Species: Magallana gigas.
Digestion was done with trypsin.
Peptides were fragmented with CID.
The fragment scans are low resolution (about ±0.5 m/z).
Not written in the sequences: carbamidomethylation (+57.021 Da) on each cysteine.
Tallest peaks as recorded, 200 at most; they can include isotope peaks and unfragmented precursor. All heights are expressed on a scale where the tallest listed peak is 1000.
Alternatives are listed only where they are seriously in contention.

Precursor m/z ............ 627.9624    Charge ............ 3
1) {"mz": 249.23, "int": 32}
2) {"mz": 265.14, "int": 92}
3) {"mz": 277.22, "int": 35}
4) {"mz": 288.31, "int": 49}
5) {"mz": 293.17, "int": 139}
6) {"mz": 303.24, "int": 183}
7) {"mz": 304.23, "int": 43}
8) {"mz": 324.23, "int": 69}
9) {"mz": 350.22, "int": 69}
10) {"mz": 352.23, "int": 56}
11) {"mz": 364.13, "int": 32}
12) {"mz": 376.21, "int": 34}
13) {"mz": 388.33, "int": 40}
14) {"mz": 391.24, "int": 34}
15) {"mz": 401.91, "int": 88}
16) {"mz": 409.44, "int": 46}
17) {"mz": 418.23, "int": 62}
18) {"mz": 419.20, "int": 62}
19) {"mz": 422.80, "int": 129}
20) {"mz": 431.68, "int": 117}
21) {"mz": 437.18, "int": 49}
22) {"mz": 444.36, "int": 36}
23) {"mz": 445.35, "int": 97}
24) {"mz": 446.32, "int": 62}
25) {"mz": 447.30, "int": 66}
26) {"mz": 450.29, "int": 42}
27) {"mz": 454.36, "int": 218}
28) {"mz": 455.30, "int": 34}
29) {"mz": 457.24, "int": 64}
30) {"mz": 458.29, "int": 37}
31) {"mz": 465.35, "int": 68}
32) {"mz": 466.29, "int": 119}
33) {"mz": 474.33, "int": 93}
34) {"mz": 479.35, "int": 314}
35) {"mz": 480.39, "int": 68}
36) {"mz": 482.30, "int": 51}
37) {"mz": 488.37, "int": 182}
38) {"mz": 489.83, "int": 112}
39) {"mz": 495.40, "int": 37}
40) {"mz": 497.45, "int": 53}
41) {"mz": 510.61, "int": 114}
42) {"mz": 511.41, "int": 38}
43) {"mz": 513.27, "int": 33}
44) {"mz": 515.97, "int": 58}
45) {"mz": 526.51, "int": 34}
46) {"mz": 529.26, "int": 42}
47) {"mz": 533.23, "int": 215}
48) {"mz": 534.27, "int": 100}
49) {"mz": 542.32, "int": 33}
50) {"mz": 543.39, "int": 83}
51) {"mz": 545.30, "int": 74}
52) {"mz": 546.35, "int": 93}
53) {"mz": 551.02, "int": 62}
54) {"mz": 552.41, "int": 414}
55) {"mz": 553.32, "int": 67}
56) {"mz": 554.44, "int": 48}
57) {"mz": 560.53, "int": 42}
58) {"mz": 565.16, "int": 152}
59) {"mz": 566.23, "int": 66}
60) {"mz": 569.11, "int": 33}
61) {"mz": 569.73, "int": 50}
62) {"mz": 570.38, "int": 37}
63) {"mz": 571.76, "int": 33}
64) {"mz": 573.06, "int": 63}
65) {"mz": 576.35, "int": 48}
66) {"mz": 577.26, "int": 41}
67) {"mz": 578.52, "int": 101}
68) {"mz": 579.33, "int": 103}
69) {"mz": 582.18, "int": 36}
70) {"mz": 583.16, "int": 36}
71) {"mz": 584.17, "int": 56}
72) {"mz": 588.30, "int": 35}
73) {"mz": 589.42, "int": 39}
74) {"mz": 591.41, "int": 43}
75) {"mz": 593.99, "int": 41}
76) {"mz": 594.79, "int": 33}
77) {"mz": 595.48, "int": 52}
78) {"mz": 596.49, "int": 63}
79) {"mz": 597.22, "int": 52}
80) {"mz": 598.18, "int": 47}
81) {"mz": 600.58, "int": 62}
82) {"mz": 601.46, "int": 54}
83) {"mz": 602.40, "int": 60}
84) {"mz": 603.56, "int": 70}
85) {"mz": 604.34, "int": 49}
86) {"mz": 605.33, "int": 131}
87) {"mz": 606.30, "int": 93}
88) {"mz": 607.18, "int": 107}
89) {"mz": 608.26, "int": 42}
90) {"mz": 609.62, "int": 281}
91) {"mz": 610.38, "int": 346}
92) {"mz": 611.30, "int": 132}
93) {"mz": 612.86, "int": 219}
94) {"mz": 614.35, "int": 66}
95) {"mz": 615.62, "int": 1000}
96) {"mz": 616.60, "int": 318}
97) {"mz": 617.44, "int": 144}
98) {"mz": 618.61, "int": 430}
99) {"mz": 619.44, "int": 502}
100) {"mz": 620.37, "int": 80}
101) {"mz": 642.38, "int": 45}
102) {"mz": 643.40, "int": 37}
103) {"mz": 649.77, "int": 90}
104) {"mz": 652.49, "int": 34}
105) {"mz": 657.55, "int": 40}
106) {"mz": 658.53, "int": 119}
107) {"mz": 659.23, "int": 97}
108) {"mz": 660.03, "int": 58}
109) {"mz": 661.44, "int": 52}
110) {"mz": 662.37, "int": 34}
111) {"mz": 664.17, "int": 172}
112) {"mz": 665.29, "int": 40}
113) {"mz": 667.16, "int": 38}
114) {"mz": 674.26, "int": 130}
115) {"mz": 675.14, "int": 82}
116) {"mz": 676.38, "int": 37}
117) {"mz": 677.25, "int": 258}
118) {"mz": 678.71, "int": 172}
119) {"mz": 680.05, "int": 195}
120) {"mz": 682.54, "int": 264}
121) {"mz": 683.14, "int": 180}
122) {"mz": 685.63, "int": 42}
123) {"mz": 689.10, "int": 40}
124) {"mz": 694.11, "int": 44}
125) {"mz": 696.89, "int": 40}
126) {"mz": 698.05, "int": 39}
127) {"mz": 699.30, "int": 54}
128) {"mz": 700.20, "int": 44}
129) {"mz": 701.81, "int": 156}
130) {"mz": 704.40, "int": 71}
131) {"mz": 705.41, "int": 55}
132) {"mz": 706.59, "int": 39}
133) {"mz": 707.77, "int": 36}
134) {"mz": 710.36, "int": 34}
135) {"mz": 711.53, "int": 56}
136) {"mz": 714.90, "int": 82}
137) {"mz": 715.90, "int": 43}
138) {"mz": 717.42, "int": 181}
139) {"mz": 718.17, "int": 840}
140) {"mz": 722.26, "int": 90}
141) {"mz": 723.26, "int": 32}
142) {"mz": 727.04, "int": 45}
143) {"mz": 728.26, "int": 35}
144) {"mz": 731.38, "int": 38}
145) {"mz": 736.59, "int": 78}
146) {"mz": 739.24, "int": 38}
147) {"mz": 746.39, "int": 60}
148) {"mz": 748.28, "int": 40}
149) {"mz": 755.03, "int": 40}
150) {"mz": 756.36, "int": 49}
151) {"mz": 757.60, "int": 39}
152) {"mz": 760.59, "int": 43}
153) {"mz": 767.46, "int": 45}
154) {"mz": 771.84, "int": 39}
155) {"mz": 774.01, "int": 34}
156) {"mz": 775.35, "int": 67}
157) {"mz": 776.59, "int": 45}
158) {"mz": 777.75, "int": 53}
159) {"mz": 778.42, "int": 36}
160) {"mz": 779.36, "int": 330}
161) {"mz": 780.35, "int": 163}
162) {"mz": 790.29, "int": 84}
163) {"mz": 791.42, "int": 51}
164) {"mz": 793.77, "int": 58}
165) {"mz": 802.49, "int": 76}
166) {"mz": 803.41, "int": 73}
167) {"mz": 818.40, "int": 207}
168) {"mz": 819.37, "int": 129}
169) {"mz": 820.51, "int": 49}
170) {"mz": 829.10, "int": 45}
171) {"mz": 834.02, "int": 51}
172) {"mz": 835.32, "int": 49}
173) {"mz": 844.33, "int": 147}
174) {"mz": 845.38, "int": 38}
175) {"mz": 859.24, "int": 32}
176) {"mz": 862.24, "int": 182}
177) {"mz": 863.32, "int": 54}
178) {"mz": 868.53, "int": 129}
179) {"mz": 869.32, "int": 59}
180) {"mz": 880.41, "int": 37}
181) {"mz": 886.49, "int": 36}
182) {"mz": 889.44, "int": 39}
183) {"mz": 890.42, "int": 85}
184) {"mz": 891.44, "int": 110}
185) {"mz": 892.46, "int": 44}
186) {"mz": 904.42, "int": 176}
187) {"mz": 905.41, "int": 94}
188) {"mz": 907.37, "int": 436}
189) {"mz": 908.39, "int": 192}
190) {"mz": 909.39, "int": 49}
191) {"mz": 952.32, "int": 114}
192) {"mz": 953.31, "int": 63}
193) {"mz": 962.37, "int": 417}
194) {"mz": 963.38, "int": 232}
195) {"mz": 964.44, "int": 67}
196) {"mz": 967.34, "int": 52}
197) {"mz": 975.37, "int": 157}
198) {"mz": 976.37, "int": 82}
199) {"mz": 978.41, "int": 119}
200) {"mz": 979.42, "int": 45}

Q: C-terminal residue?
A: The residue is lysine (K).

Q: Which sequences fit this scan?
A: M(ox)VERGDASIQDVDTAMK, probability 0.99

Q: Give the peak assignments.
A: 376.21 (b3); 431.68 (b8(2+)); 454.36 (y8(2+)); 479.35 (b9-H2O(2+)); 488.37 (b9(2+)); 552.41 (b10(2+)); 565.16 (y5); 566.23 (y5 M+1); 659.23 (b12(2+)); 664.17 (y6); 665.29 (y6 M+1); 775.35 (b7); 779.36 (y7); 780.35 (y7 M+1); 818.40 (y15(2+)); 862.24 (b8); 863.32 (b8 M+1); 907.37 (y8); 908.39 (y8 M+1); 975.37 (b9); 976.37 (b9 M+1)